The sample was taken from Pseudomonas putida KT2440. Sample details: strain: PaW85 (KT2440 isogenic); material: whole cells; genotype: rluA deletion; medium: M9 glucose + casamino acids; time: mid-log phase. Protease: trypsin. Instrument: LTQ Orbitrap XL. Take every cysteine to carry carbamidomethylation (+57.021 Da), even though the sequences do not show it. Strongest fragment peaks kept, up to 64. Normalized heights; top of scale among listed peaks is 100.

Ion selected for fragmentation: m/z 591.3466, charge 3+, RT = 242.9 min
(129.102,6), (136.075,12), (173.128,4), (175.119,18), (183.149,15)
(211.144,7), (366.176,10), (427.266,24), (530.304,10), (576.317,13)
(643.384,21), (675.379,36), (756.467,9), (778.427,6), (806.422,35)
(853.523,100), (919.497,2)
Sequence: HDLPLVMLPLLNQLR - 99%
Precursor mass error: +0.1 ppm; Explained intensity: 93%; Bond coverage: 9 of 14; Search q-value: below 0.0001; Protein: Chemotaxis protein CheA (PP_4988, Q88D40); Species: Pseudomonas putida; Observed mass: 1771.018 Da; Order not fixed by the main ion series: H1-L3, P4-L5, N12-L14
Peaks accounted for:
- y1, 175.119
- int LP-CO, 183.149
- int LP, 211.144
- b3, 366.176
- y7++, 427.266
- y4, 530.304
- b5, 576.317
- y5, 643.384
- b6, 675.379
- y6, 756.467
- a7, 778.427
- b7, 806.422
- y7, 853.523
- b8, 919.497